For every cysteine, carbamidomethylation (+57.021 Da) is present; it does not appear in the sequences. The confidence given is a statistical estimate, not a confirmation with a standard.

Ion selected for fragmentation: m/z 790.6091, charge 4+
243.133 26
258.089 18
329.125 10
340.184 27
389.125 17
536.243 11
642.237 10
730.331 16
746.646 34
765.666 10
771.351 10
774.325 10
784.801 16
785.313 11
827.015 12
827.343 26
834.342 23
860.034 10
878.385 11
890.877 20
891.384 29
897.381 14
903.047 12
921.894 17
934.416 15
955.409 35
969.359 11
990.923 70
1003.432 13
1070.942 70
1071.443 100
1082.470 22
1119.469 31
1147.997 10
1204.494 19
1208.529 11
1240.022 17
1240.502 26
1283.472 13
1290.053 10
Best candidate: IEPLEVADEGTYSCHLHHHYCGLHER
Chance of being right: 0.99
Close rivals: none in contention
Formula: C136H199N41O43S2
Organism: Homo sapiens
Residues whose order the peaks leave open: I1-E2, D8-E9, G10-T11, C14-H17, C21-R26
Peak identities:
b2: 243.133
b3: 340.184
y8++: 536.243
y6: 771.351
y20+++: 827.015
y20+++ iso1: 827.343
y21+++: 860.034
y13++: 878.385
y22+++: 903.047
y14++: 921.894
y7: 934.416
y15++: 1003.432
y17++: 1082.470
y19++: 1204.494
y9: 1208.529
y20++: 1240.022

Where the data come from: This sample is of Homo sapiens origin. The digest was prepared with trypsin. How were the ions fragmented? By HCD.